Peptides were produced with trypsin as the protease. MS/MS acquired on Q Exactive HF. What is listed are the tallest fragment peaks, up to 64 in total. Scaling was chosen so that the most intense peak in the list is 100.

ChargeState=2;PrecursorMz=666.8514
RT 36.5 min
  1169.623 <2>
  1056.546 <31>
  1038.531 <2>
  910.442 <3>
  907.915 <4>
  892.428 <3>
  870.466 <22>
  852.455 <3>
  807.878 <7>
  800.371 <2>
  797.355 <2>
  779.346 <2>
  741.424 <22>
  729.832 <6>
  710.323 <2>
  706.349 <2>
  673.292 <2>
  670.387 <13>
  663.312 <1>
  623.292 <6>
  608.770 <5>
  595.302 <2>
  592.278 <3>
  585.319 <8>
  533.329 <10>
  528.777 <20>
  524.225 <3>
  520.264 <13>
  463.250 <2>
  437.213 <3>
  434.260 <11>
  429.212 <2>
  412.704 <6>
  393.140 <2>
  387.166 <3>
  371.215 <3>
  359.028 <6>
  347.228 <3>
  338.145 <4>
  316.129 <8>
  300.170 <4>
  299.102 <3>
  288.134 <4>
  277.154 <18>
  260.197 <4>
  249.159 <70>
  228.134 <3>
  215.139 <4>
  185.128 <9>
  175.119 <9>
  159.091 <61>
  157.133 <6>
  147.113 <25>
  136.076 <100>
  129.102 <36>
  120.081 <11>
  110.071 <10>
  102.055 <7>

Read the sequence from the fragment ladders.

The precursor ion (m/z 666.8514, charge 2+) has a neutral mass of 1331.688 Da.

y fragments, read from the C-terminus, starting with one water and one proton (19.018):
y1 147.113: +128.095 = K
y2 260.197: +113.084 = L/I
y3 347.228: +87.031 = S
y4 434.260: +87.032 = S
y5 533.329: +99.069 = V
y6 670.387: +137.058 = H
y7 741.424: +71.037 = A
y8 870.466: +129.042 = E
y9 1056.546: +186.080 = W
y10 1169.623: +113.077 = L/I
The gap from the last y ion to the whole peptide (MH+) is 163.07, which corresponds to Y

b series, read from the N-terminus, beginning at a proton (1.007):
b2 277.154: +276.147 = possibly L/I + Y
b4 592.278: +315.124 = possibly E + W
b5 663.312: +71.034 = A
b6 800.371: +137.059 = H

For the matched peptide, YLWEAHVSSLK, the calculated mass is 1331.687 Da. Caveat: nothing in these steps tells L from I.

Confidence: 0.99
Ions assigned: 102.055 -> Imm-E, 110.071 -> Imm-H, 129.102 -> y1-H2O, 136.076 -> Imm-Y, 147.113 -> y1, 159.091 -> Imm-W, 249.159 -> a2, 260.197 -> y2, 277.154 -> b2, 288.134 -> internal WE-CO, 300.170 -> internal LW, 316.129 -> internal WE, 338.145 -> internal EAH, 347.228 -> y3, 371.215 -> y7^2, 387.166 -> internal WEA, 429.212 -> internal LWE, 434.260 -> y4, 437.213 -> internal EAHV, 520.264 -> y9-NH3^2, 524.225 -> internal WEAH, 528.777 -> y9^2, 533.329 -> y5, 585.319 -> y10^2, 592.278 -> b4, 663.312 -> b5, 670.387 -> y6, 741.424 -> y7, 800.371 -> b6, 852.455 -> y8-H2O, 870.466 -> y8, 1038.531 -> y9-H2O, 1056.546 -> y9, 1169.623 -> y10